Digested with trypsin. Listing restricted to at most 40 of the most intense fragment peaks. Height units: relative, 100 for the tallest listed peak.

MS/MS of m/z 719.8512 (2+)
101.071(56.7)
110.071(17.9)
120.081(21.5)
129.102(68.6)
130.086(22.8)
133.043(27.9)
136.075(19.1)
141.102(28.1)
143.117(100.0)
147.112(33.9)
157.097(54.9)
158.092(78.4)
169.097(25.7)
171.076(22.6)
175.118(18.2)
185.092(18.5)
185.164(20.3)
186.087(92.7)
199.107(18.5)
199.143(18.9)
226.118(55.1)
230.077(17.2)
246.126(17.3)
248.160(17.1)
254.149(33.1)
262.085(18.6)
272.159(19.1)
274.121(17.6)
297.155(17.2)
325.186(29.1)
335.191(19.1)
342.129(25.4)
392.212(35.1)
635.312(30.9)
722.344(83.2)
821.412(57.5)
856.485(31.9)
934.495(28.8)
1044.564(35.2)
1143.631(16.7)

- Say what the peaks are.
  147.112 y1 +K | 248.160 y2 +T | 335.191 y3 +S | 392.212 y4 +G | 635.312 y6 +GW | 722.344 y7 +S | 821.412 y8 +V | 934.495 y9 +L | 157.097 b2 +VG | 130.086 y1-NH3 | 226.118 b3-H2O | 129.102 a2 | 133.043 immonium C(cam)

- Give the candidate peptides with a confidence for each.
  VGSTC[+57.0215]LVSGWGSTK (prob. 0.99)

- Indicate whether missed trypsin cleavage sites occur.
  No missed cleavages.

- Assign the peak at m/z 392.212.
  Ion: y4. m/z: 392.212. Corresponds to the last 4 residues (GSTK), charge 1+.